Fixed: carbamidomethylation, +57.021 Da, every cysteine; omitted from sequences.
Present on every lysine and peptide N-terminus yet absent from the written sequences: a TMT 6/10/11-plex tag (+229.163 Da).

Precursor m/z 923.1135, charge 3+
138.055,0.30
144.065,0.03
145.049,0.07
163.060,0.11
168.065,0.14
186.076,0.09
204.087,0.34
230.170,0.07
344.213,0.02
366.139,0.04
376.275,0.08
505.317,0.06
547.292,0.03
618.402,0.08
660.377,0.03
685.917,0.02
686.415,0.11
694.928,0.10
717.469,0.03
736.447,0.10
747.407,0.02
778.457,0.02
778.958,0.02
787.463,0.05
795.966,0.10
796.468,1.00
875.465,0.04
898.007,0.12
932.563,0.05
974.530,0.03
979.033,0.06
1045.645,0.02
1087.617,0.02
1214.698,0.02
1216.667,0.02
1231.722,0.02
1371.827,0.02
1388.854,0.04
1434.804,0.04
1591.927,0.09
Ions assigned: [(796.468, "Y1++"), (204.087, "HexNAc"), (138.055, "HexNAc fragment"), (168.065, "HexNAc-2H2O"), (898.007, "Y2++"), (694.928, "Y0++"), (186.076, "HexNAc-H2O"), (1591.927, "Y1"), (618.402, "y3"), (376.275, "y1"), (230.170, "tag ion"), (505.317, "y2"), (979.033, "Y3++"), (932.563, "y6"), (366.139, "HexHexNAc"), (1388.854, "Y0"), (717.469, "y4"), (144.065, "HexNAc fragment"), (1045.645, "y7"), (344.213, "b1")]
Likeliest peptide: N(+1378.48)ISQVLEK, 0.90
PTMs: an N-glycan of composition HexNAc2Hex6 on N1 | Chemical formula: C108[13C]8H197N15[15N]2O58 | Error: -0.4 ppm | Bond coverage: 6 of 7 | From protein: Disintegrin and metalloproteinase domain-containing protein 10 (ADAM10, O14672) | Protein positions: 439-446 | Organism: Homo sapiens | Order taken from the database: S3-Q4

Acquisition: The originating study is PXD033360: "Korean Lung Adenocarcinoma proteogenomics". The biological material was derived from Homo sapiens. The sample was digested using trypsin. Which instrument and fragmentation? Q Exactive and HCD.